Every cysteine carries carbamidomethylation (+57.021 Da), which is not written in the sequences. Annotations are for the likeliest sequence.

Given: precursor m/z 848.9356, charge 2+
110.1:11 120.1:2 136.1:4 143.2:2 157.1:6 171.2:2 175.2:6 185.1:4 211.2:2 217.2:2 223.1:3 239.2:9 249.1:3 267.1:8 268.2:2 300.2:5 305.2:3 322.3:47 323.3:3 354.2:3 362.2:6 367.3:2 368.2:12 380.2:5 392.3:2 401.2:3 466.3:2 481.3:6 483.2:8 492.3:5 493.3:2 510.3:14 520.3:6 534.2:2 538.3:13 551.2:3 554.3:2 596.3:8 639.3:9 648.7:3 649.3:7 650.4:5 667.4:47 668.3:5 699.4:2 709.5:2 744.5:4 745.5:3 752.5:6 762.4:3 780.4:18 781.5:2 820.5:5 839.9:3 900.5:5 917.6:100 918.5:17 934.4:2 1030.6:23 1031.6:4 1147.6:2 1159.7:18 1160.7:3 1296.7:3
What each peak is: 175.2 y1+; 322.3 y2+; 551.2 y4+; 820.5 y7+; 917.6 y8+; 1030.6 y9+; 1159.7 y10+; 1296.7 y11+; 185.1 b2+; 300.2 b3+; 401.2 b4+; 538.3 b5+; 667.4 b6+; 780.4 b7+; 934.4 b9+; 305.2 y2-NH3+; 534.2 y4-NH3+; 900.5 y8-NH3+; 520.3 b5-H2O+; 649.3 b6-H2O+; 762.4 b7-H2O+; 510.3 a5+; 639.3 a6+; 752.5 a7+; 110.1 H immonium; 120.1 F immonium; 668.3 b6+ isotope; 781.5 b7+ isotope; 918.5 y8+ isotope; 1031.6 y9+ isotope; 1160.7 y10+ isotope
Possible identities:
1. ALDTHELPGIVNDFR: 50%
2. ALDTHEIPGIVNDFR: 50%
These differ only by I and L, which have the same mass.
Precursor neutral mass: 1695.857 Da

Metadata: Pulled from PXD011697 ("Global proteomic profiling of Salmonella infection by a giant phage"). Conditions of this sample: organism: Salmonella enterica serovar Typhimurium; material: cells; medium: M9CA medium with glucose. Peptides were generated by digestion with trypsin. The instrument used was Orbitrap Fusion Lumos. Fragments were measured at unit resolution, so match them within 0.5 m/z.